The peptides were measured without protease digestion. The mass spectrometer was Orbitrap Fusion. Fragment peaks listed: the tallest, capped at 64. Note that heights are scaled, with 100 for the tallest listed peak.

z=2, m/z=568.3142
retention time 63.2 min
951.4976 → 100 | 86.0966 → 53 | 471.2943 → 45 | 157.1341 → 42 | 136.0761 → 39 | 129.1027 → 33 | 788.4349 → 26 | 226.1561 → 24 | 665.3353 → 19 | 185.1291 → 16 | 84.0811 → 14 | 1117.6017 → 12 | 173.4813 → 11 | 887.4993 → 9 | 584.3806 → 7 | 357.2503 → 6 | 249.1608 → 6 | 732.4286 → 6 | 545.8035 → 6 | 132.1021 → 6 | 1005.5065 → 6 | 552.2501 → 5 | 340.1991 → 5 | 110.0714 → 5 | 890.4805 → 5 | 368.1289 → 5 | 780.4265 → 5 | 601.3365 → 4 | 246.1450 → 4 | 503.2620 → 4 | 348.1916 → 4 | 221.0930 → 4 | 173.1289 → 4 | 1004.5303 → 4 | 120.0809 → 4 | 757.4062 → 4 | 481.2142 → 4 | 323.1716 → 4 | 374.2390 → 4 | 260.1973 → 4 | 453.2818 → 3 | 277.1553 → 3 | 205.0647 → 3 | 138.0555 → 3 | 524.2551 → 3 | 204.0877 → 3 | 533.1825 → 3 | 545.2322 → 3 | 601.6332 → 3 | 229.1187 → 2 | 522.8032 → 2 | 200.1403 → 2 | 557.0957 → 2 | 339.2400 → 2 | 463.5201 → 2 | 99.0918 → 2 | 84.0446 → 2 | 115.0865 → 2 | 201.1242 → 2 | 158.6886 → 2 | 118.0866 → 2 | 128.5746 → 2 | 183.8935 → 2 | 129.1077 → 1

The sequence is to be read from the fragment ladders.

The neutral mass of the precursor (m/z 568.3142, 2+) is 1134.614 Da.

For the y series, read from the C-terminus and start from water plus a proton (19.018):
y1 132.1021: +113.0843 = L/I
y2 246.1450: +114.0429 = N
y3 374.2390: +128.0940 = K
y4 471.2943: +97.0553 = P
y5 584.3806: +113.0863 = L/I
y7 788.4349: +204.0543 = maybe C + T, or G + M(+15.99); order not shown
y8 951.4976: +163.0627 = Y
Spacing between the final y ion and MH+: 184.12 = maybe A + L/I; order not shown

b fragments, read from the N-terminus, starting with one proton (1.007):
b2 185.1291: +184.1218 = maybe A + L/I; order not shown
b3 348.1916: +163.0625 = Y
b5 552.2501: +204.0585 = maybe C + T, or G + M(+15.99); order not shown
b6 665.3353: +113.0852 = L/I
b8 890.4805: +225.1452 = maybe K + P; order not shown
b9 1004.5303: +114.0498 = N
What is left from the last b ion to MH+ less water: 113.08 = L/I

Sequence with mass gaps: {184.1218}Y{204.0585}LPKNL. L is written for L/I.

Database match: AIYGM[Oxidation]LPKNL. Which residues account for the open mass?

184.1218: AI, 184.121 by calculation
204.0585: GM[Oxidation], 204.057 by calculation
Its calculated mass is 1134.611 Da, and the precursor gives 1134.614.

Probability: 0.99
Peak assignments: 84.0811 Imm-K-NH3; 86.0966 Imm-L/I; 132.1021 y1; 136.0761 Imm-Y; 157.1341 a2; 185.1291 b2; 205.0647 int. GM[Oxidation]; 221.0930 int. YG; 226.1561 int. PK; 229.1187 y2-NH3; 246.1450 y2; 249.1608 int. IY-CO; 277.1553 int. IY; 339.2400 int. LPK; 340.1991 int. PKN; 348.1916 b3; 368.1289 int. YGM[Oxidation]; 374.2390 y3; 453.2818 y4-H2O; 471.2943 y4; 481.2142 int. IYGM[Oxidation]; 524.2551 a5; 552.2501 b5; 584.3806 y5; 601.3365 b6-CH4SO; 665.3353 b6; 788.4349 y7; 887.4993 y8-CH4SO; 890.4805 b8; 951.4976 y8; 1004.5303 b9